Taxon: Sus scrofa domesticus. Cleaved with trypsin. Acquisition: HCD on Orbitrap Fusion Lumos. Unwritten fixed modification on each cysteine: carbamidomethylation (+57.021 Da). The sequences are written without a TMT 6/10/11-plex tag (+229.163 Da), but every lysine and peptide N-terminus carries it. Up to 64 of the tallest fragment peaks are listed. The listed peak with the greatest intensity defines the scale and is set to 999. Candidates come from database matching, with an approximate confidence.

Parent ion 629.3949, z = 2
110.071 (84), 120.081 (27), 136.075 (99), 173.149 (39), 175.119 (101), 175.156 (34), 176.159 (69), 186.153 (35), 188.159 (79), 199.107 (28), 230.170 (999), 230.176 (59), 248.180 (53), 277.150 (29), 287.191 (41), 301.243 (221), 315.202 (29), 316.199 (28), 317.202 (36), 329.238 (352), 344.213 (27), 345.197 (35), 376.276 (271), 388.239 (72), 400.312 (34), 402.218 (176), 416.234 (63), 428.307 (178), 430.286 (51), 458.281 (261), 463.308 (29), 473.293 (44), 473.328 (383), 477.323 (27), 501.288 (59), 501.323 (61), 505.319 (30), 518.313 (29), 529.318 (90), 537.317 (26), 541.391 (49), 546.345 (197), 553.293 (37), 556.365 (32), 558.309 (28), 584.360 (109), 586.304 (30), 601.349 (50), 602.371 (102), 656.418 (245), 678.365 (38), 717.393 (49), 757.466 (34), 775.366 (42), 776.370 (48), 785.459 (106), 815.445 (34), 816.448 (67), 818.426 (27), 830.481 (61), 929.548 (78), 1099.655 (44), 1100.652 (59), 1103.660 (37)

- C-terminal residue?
  Residue: lysine (K).

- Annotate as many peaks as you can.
  230.170	intact tag
301.243	a1
329.238	b1
376.276	y1
400.312	a2
428.307	b2
473.328	y2
541.391	b3
584.360	y3-H2O
602.371	y3
656.418	b4
717.393	y4
757.466	a5
785.459	b5
830.481	y5
929.548	y6

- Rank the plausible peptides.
  VVLDEPK [confident]

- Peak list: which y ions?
  y1, y2, y3, y4, y5 and y6.